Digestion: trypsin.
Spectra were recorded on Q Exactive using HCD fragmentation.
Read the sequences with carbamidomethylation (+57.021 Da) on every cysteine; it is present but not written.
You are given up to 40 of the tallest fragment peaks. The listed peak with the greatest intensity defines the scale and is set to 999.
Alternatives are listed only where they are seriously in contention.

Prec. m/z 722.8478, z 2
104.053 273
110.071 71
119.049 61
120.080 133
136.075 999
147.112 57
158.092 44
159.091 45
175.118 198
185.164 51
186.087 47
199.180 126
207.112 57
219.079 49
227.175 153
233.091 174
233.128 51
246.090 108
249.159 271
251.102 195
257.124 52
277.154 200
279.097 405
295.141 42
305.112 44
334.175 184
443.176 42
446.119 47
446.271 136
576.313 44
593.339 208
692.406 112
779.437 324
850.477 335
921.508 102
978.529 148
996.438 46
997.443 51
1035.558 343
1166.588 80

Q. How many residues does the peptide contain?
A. A total of 14 residues.

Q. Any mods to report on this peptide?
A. No modifications to list.

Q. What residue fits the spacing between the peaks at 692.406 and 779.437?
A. The gap amounts to 87.031; the matching residue is serine (S) at residue mass 87.032.

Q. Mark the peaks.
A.
ion	m/z
y1	175.12
y4	446.27
y5	593.34
y6	692.41
y7	779.44
y8	850.48
y9	921.51
y10	978.53
y11	1035.56
y12	1166.59
b2	279.10
y1-NH3	158.09
y5-NH3	576.31
a2	251.10
int. GGA	186.09
int. MGG	246.09
int. GGAA	257.12
int. SVF	334.18
immonium M	104.05
immonium F	120.08
immonium Y	136.08

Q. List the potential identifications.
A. YDMGGAASVFGTLR
Conf.: secure

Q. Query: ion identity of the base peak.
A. The annotation at m/z 136.075 is immonium Y, which stands for the immonium ion of tyrosine.

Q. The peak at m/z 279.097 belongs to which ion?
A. m/z 279.097 is identified as b2, representing the first 2 residues (YD), charge 1+.

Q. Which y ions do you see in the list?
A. y1, y4, y5, y6, y7, y8, y9, y10, y11 and y12.